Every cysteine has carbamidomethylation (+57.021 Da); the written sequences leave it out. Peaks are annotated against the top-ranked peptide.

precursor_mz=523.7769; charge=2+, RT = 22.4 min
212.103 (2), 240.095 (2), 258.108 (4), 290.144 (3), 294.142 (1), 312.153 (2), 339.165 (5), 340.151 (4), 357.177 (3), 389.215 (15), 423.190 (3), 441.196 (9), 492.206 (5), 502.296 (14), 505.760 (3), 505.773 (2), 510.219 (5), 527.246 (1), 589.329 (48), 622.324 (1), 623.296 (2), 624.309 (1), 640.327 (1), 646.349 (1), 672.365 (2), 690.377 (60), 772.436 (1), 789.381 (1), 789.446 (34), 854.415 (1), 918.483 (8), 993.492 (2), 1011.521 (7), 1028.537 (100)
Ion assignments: y2 = 290.144, y3 = 389.215, y4 = 502.296, y5 = 589.329, y6 = 690.377, y7 = 789.446, y8 = 918.483, b2 = 258.108, b3 = 357.177, y6-H2O = 672.365, b2-H2O = 240.095, b3-H2O = 339.165, b3-NH3 = 340.151, b4-NH3 = 441.196, b5-H2O = 527.246, b6-H2O = 640.327, b8-H2O = 854.415
Best candidate: QEVTSIVDR [confident, 99%]
PTMs: none
Intensity explained: 61%
Backbone bonds with an ion: 7 of 8
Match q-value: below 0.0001
Organism: Caulobacter vibrioides
Neutral mass: 1045.539 Da
Order not shown by the fragments: D8-R9

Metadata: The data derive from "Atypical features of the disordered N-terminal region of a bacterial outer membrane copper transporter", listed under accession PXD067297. Sample origin: Caulobacter vibrioides NA1000. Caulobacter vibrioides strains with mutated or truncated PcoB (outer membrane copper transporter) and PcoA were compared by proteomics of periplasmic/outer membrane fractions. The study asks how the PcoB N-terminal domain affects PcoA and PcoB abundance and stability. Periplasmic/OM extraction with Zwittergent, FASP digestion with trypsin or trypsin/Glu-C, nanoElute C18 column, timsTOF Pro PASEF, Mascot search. Recorded for this sample: strain: NA1000; medium: PYE. For digestion, trypsin was used. Data acquired on timsTOF Pro.